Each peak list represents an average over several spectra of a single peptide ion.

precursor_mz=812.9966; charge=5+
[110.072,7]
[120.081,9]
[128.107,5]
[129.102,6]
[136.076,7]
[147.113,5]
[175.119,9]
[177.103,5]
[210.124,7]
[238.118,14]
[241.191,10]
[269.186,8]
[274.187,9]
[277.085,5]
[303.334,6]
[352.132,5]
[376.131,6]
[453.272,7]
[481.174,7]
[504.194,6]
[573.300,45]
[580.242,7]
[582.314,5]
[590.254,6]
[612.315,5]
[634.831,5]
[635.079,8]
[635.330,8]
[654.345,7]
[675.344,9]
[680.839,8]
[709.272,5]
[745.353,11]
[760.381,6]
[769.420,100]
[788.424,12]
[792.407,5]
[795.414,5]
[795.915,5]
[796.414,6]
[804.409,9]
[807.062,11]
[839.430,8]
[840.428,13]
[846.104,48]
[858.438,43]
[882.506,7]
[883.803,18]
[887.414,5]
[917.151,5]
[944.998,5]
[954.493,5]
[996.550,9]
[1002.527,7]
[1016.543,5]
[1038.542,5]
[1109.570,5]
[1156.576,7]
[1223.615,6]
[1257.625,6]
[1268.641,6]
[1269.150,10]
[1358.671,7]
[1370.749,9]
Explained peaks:
y_1	175.119
y_4	582.314
y_8	1038.542
y_9	1109.570
y_10	1223.615
y_10++	612.315
y_11++	680.839
y_23++	1268.641
y_23+++	846.104
y_24+++	883.803
b_3	352.132
b_4	481.174
b_5	580.242
b_6	709.272
y_6-H2O	792.407
a_2	177.103
PM[Oxidation]M internal	376.131
PM[Oxidation]MQ internal	504.194
imm. H	110.072
imm. F	120.081
imm. Y	136.076
y_23++ isotope	1269.150
Assignment: GFM[Oxidation]EVETPM[Oxidation]MQVIPGGAAARPFITHHNALDLDMYLR (very low, 30%) or GFM[Oxidation]EVETPMM[Oxidation]QVIPGGAAARPFITHHNALDLDMYLR (very low, 30%) or GFM[Oxidation]EVETPMMQVIPGGASARPFITHHNALDLDMYLR (very low, 25%)

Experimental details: Source organism: Escherichia coli. Fragmentation method: HCD.